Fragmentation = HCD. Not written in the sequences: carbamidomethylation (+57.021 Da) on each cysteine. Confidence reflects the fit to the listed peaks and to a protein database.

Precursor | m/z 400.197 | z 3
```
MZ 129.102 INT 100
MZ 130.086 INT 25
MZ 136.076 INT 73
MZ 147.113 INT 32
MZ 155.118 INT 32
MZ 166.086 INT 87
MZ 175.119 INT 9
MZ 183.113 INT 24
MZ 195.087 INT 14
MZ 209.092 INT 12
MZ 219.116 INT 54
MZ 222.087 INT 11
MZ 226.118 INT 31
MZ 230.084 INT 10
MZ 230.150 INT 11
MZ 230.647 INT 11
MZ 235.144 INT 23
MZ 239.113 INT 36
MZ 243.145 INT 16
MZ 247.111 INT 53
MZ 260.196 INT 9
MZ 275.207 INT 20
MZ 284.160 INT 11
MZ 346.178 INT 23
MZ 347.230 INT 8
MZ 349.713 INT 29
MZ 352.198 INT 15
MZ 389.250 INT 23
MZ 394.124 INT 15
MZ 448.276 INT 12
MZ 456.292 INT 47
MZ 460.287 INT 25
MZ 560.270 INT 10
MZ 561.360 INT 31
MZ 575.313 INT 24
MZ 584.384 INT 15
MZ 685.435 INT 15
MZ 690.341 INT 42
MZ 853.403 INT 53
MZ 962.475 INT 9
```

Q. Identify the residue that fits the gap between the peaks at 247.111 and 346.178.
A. Difference 99.067, in line with valine (V) (residue mass 99.068).

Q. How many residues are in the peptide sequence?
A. Peptide length = 10 residues.

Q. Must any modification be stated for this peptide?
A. Modified: yes (oxidation on M2).

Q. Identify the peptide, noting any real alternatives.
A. VM[+15.9949]VYDDANKK (99%)

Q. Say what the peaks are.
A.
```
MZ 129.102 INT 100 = y1-18
MZ 130.086 INT 25 = y1-17
MZ 136.076 INT 73 = imm Y
MZ 147.113 INT 32 = y1
MZ 155.118 INT 32 = unassigned
MZ 166.086 INT 87 = unassigned
MZ 175.119 INT 9 = unassigned
MZ 183.113 INT 24 = b2-64
MZ 195.087 INT 14 = unassigned
MZ 209.092 INT 12 = unassigned
MZ 219.116 INT 54 = a2
MZ 222.087 INT 11 = unassigned
MZ 226.118 INT 31 = unassigned
MZ 230.084 INT 10 = unassigned
MZ 230.150 INT 11 = unassigned
MZ 230.647 INT 11 = y4^2
MZ 235.144 INT 23 = unassigned
MZ 239.113 INT 36 = unassigned
MZ 243.145 INT 16 = int. NK
MZ 247.111 INT 53 = b2
MZ 260.196 INT 9 = unassigned
MZ 275.207 INT 20 = y2
MZ 284.160 INT 11 = unassigned
MZ 346.178 INT 23 = b3
MZ 347.230 INT 8 = unassigned
MZ 349.713 INT 29 = unassigned
MZ 352.198 INT 15 = unassigned
MZ 389.250 INT 23 = y3
MZ 394.124 INT 15 = int. YDD
MZ 448.276 INT 12 = unassigned
MZ 456.292 INT 47 = unassigned
MZ 460.287 INT 25 = y4
MZ 560.270 INT 10 = b5-64
MZ 561.360 INT 31 = unassigned
MZ 575.313 INT 24 = y5
MZ 584.384 INT 15 = unassigned
MZ 685.435 INT 15 = unassigned
MZ 690.341 INT 42 = y6
MZ 853.403 INT 53 = y7
MZ 962.475 INT 9 = unassigned
```